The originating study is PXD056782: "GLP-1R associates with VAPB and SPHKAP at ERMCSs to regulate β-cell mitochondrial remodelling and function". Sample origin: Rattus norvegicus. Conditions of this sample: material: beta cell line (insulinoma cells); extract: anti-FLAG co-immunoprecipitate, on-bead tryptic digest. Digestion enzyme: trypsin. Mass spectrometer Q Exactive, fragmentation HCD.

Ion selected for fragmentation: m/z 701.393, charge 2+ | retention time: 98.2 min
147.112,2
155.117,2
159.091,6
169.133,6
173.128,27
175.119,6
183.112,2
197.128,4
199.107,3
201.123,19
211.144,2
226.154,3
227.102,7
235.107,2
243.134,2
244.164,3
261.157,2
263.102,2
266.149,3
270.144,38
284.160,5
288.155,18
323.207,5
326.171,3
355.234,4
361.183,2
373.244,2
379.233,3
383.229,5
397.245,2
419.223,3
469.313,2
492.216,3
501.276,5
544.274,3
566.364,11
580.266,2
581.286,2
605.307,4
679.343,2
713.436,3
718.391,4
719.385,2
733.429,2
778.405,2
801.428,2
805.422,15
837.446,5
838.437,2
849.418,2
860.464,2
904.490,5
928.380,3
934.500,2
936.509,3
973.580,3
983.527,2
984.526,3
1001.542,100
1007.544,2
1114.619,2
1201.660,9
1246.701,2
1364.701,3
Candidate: SLSIPVSLLMGER, probability 0.99
Mods: none
Monoisotopic mass: 1400.7697 Da
Explained intensity: 72%
Taxon: Rattus norvegicus
Precursor neutral mass: 1400.771 Da
Order not shown by the fragments: S1-L2, L9-M10, G11-E12
Assignments: PV-CO internal (169.133), a_2 (173.128), y_1 (175.119), b_2-H2O (183.112), PV internal (197.128), b_2 (201.123), IP internal (211.144), PVS-H2O internal (266.149), b_3-H2O (270.144), PVS internal (284.160), b_3 (288.155), y_3 (361.183), b_4-H2O (383.229), SIPV internal (397.245), y_9²⁺ (501.276), y_5 (605.307), y_6 (718.391), y_7 (805.422), y_8 (904.490), y_9-H2O (983.527), y_9-H2O+i (984.526), y_9 (1001.542), y_10 (1114.619), y_11 (1201.660)